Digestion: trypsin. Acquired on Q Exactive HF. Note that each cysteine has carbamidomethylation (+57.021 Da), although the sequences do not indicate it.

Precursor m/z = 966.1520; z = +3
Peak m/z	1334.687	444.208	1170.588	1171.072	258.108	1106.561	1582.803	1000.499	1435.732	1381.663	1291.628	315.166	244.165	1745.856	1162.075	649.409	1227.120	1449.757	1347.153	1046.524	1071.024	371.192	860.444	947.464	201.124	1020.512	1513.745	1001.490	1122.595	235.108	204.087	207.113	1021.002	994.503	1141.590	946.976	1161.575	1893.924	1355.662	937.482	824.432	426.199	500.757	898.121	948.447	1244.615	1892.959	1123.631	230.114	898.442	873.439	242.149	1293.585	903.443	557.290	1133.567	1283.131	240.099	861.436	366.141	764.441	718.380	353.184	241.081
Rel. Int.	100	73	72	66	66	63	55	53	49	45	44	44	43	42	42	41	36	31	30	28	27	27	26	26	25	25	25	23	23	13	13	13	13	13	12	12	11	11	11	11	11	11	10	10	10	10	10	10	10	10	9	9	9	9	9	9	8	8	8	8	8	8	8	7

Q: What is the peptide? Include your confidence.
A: SVQEIQATFFYFTPN(deam)KTEDTIFLR
Certainty: secure, 98%
Runners-up: nothing close

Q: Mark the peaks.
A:
* 649.409 = y5+
* 764.441 = y6+
* 994.503 = y8+
* 1122.595 = y9+
* 1334.687 = y11+
* 1435.732 = y12+
* 718.380 = y12++
* 1582.803 = y13+
* 1745.856 = y14+
* 873.439 = y14++
* 1892.959 = y15+
* 946.976 = y15++
* 1020.512 = y16++
* 1071.024 = y17++
* 1106.561 = y18++
* 1170.588 = y19++
* 1227.120 = y20++
* 1291.628 = y21++
* 861.436 = y21+++
* 1355.662 = y22++
* 315.166 = b3+
* 444.208 = b4+
* 557.290 = b5+
* 1161.575 = y19-H2O++
* 1162.075 = y19-NH3++
* 1283.131 = y21-NH3++
* 1347.153 = y22-NH3++
* 426.199 = b4-H2O+
* 1133.567 = b10-H2O+
* 230.114 = internal-QE-CO
* 240.099 = internal-QE-H2O
* 242.149 = internal-IQ
* 258.108 = internal-QE
* 371.192 = internal-QEI